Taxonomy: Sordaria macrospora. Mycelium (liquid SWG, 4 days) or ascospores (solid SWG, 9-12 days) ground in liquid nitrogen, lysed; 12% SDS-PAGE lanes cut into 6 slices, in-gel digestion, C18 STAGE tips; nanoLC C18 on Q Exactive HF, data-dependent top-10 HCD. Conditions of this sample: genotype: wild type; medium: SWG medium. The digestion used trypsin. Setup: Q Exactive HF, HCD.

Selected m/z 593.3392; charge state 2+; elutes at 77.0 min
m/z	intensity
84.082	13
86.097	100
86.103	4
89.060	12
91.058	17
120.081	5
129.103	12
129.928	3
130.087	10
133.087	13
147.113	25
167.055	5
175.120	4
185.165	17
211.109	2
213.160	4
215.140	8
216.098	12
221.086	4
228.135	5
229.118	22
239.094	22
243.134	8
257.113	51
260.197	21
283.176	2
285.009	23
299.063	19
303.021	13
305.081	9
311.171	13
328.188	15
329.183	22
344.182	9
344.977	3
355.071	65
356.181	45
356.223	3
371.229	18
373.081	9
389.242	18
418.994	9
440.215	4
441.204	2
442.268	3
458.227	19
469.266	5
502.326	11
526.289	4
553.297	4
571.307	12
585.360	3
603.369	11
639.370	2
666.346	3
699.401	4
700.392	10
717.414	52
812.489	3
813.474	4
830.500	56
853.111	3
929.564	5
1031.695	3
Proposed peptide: [Formyl]-DIVLNTLEIK
Conf.: 0.90
PTMs: formylation on the N-terminus | Formula: C53H92N12O18 | Theoretical neutral mass: 1184.6653 Da | Bond coverage: 8 of 9 | From protein: Leukotriene A-4 hydrolase homolog (SMACR_09169, A0A8S9A0X3) | Position in protein: 184-193 | Organism: Sordaria macrospora | Measured neutral mass: 1184.664 Da
Matched peaks: immonium K-NH3 84.082, immonium L/I 86.097, y1-H2O 129.103, y1-NH3 130.087, y1 147.113, int(IV-CO) 185.165, int(IV) 213.160, int(TL) 215.140, int(NT) 216.098, int(LN) 228.135, a2 229.118, int(LE) 243.134, b2 257.113, y2 260.197, int(LNT-H2O) 311.171, a3 328.188, int(LNT) 329.183, int(TLE) 344.182, b3 356.181, y3-H2O 371.229, y3 389.242, int(LNTL) 442.268, int(NTLE) 458.227, b4 469.266, y4 502.326, y5-H2O 585.360, y5 603.369, b6-H2O 666.346, y6-H2O 699.401, y6-NH3 700.392, y6 717.414, y7-H2O 812.489, y7-NH3 813.474, y7 830.500, y8 929.564